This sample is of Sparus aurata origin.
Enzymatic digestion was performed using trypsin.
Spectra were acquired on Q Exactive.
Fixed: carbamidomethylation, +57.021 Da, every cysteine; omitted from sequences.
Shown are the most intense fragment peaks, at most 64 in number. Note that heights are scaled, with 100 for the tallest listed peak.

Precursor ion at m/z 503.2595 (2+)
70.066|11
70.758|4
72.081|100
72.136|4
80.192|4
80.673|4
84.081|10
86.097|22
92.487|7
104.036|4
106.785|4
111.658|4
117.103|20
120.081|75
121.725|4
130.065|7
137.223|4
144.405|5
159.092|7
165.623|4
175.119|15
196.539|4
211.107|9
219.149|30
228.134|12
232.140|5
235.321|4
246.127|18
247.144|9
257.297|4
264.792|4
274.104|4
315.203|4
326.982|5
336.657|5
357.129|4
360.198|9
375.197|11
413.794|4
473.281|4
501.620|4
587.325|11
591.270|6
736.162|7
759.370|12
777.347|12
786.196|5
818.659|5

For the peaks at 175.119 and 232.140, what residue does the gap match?
The observed gap, 57.021, agrees with the residue mass of glycine (G), 57.021.

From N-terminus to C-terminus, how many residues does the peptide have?
The peptide is 9 residues long.

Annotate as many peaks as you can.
[(175.119, "y1"), (232.140, "y2"), (360.198, "y3"), (473.281, "y4"), (587.325, "y5"), (759.370, "y7"), (247.144, "b2"), (219.149, "a2"), (228.134, "internal-NI"), (72.081, "immonium V"), (86.097, "immonium L/I"), (120.081, "immonium F")]

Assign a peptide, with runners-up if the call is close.
VFGDNIQGR
Est. probability: 99%
Other candidates: none close

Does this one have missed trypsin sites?
None present.

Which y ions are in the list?
y1, y2, y3, y4, y5 and y7.